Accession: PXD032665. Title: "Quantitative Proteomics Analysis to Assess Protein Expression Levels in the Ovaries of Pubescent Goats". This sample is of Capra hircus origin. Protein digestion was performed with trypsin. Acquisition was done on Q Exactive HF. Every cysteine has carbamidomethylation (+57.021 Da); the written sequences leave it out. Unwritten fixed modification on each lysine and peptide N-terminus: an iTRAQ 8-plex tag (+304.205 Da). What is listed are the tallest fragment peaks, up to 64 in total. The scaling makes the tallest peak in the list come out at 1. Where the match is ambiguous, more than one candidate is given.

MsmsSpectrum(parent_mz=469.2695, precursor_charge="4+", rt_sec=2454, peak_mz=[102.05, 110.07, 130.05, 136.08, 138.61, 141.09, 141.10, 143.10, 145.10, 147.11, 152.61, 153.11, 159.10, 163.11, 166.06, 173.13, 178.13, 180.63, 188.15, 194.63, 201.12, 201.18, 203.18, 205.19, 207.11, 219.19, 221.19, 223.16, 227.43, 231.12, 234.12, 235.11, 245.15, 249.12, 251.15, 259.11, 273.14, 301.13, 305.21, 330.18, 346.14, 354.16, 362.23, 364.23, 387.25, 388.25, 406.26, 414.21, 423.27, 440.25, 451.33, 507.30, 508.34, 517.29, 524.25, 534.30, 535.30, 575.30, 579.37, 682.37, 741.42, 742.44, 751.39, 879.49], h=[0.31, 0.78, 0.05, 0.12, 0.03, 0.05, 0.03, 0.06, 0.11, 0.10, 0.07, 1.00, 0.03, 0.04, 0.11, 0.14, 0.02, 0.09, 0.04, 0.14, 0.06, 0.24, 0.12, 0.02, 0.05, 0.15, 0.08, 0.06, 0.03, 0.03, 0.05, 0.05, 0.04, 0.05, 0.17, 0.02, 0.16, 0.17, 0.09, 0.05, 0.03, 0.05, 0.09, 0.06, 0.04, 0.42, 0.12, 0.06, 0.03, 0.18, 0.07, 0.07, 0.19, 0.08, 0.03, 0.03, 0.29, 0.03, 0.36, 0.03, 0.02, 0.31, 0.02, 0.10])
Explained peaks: 508.34 is y2 +GK | 579.37 is y3 +A | 742.44 is y4 +Y | 879.49 is y5 +H | 440.25 is y5²⁺ | 406.26 is b1 +T | 535.30 is b2 +E | 682.37 is b3 +F | 517.29 is b2-H2O | 751.39 is b4-H2O | 507.30 is a2 | 364.23 is int IIH | 414.21 is int IHY | 102.05 is Imm-E | 110.07 is Imm-H | 136.08 is Imm-Y | 305.21 is whole tag
Proposed peptides:
1. TEFSIIHYAGK	near certain
Modifications: only the fixed ones | Chemical formula: C73[13C]14H136N20[15N]2O23 | Error: -3.7 ppm | Bonds covered: 7 of 10 | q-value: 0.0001 | Precursor neutral mass: 1873.049 Da | Order taken from the database: S4-I6, G10-K11